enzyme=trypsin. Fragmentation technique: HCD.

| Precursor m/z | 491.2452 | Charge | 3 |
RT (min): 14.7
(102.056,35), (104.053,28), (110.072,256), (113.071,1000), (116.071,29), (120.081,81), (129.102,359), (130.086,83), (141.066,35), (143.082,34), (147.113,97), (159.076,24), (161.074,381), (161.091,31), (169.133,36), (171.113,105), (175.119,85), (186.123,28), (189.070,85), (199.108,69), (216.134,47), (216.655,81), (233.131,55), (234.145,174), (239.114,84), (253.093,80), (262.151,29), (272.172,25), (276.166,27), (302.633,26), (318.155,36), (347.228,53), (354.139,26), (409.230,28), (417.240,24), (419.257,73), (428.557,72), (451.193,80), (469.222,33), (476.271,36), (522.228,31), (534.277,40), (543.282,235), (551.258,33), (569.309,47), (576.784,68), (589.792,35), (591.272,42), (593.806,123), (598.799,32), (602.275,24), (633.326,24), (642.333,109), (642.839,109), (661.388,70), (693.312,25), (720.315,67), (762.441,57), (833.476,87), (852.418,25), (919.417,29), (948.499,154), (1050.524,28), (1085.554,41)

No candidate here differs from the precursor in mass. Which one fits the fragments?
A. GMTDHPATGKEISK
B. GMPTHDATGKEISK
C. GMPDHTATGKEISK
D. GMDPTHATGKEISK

Chosen: B (GMPTHDATGKEISK). Count of matched b and y ions: 10 for A, 14 for B, 11 for C and 10 for D.

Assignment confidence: 0.99
Peak assignments:
m/z 102.06: imm E
m/z 104.05: imm M
m/z 110.07: imm H
m/z 129.10: y1-H2O+
m/z 130.09: y1-NH3+
m/z 141.07: TG-H2O internal
m/z 147.11: y1+
m/z 159.08: TG internal
m/z 161.07: a2+
m/z 171.11: PT-CO internal
m/z 186.12: GK internal
m/z 189.07: b2+
m/z 199.11: PT internal
m/z 216.13: y2-H2O+
m/z 234.15: y2+
m/z 239.11: TH internal
m/z 253.09: HD internal
m/z 347.23: y3+
m/z 354.14: THD internal
m/z 417.24: y8++
m/z 428.56: y12+++
m/z 451.19: PTHD internal
m/z 476.27: y4+
m/z 522.23: PTHDA internal
m/z 534.28: y10-H2O++
m/z 543.28: y10++
m/z 593.81: y11++
m/z 633.33: y12-H2O++
m/z 642.33: y12++
m/z 642.84: y12++ isotope
m/z 661.39: y6+
m/z 762.44: y7+
m/z 833.48: y8+
m/z 948.50: y9+
m/z 1085.55: y10+